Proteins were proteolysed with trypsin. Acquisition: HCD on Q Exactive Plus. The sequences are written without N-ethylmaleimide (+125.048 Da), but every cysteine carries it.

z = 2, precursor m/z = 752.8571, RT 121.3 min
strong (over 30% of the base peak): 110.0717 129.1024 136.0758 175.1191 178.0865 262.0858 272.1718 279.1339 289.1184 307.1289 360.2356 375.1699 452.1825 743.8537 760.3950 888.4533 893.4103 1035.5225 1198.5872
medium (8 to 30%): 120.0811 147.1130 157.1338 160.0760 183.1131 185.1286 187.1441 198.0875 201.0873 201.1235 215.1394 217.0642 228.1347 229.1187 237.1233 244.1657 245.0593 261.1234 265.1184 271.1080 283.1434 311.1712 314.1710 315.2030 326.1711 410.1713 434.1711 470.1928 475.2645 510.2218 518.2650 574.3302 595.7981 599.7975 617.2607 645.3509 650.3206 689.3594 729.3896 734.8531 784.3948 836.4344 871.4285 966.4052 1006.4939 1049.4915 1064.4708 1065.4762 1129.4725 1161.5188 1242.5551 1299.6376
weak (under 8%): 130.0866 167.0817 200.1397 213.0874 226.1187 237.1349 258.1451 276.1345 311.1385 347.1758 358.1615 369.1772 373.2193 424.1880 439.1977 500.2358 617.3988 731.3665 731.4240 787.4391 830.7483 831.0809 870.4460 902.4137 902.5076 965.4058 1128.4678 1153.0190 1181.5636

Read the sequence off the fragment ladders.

Charge 2+ and m/z 752.8571 put the neutral mass of the precursor at 1503.700 Da.

The y ions, taken from the C-terminus, build up from water plus a proton (19.018):
y1 175.1191: +156.1013 = R
y3 360.2356: +185.1165 = a gap, perhaps G + K
y4 475.2645: +115.0289 = D
y5 574.3302: +99.0657 = V
y6 689.3594: +115.0292 = D
y7 760.3950: +71.0356 = A
y8 888.4533: +128.0583 = Q
y9 1035.5225: +147.0692 = F
y10 1198.5872: +163.0647 = Y
y11 1299.6376: +101.0504 = T
MH+ minus the last y ion: 205.07 = Y with the terminal +42.01

The b series is read from the N-terminus and starts from a proton (1.007):
b(n) 307.1289: +306.1216 = a gap (residues unknown)
b(n) 470.1928: +163.0639 = Y
b(n) 617.2607: +147.0679 = F

These steps get as far as (+42.01)-YTYFQADVD[185.1165]R, leaving the gaps open.

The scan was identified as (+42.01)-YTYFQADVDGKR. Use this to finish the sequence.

185.1165 = GK (calculated 185.116)
Whole peptide: calculated 1503.699 Da, measured 1503.700.

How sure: 90%
Annotation: b2-H2O 289.12, y9 1035.52, y10 1198.59, y8 888.45, y7 760.40, imm(Y) 136.08, a1 178.09, y1 175.12, b2 307.13, prec-H2O^2+ 743.85, a2 279.13, y3 360.24, b3-H2O 452.18, imm(F) 120.08, y6 689.36, b3 470.19, y9^2+ 518.27, y10^2+ 599.80, y5 574.33, y8-NH3 871.43, internal TY 265.12, y11 1299.64, internal YF-CO 283.14, y4 475.26, internal TY-CO 237.12, y11^2+ 650.32, b4 617.26, internal YFQ 439.20, internal YF 311.14, internal FQ 276.13, y8-H2O 870.45, y10-NH3 1181.56